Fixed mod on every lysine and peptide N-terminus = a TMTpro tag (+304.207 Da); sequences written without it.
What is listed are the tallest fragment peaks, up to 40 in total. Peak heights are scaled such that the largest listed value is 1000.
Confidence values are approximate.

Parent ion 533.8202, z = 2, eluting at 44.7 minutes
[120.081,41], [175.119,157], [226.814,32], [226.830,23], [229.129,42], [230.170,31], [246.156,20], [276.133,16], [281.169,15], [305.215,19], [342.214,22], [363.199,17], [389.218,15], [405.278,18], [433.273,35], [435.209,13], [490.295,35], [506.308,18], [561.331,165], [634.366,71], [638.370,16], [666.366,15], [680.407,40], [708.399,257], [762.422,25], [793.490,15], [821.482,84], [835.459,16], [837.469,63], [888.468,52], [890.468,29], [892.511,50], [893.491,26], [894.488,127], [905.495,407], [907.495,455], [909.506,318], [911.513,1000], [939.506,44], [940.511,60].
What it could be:
#1 QGAFIAR (99%)
Calculated monoisotopic mass: 1065.6256 Da; Precursor error: +0.3 ppm; Matched intensity: 27%; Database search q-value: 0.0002; Observed mass: 1065.626 Da; Order not shown by the fragments: none
Annotated peaks: immonium F = 120.081, y1 = 175.119, y2-NH3 = 229.129, y2 = 246.156, int(GAF) = 276.133, tag ion = 305.215, y3-NH3 = 342.214, int(GAFI) = 389.218, a1 = 405.278, b1 = 433.273, b2 = 490.295, y4 = 506.308, b3 = 561.331, y6 = 634.366, a4 = 680.407, b4 = 708.399, a5 = 793.490, b5 = 821.482

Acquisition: Peptides were generated by digestion with trypsin. Recorded on Orbitrap Fusion Lumos.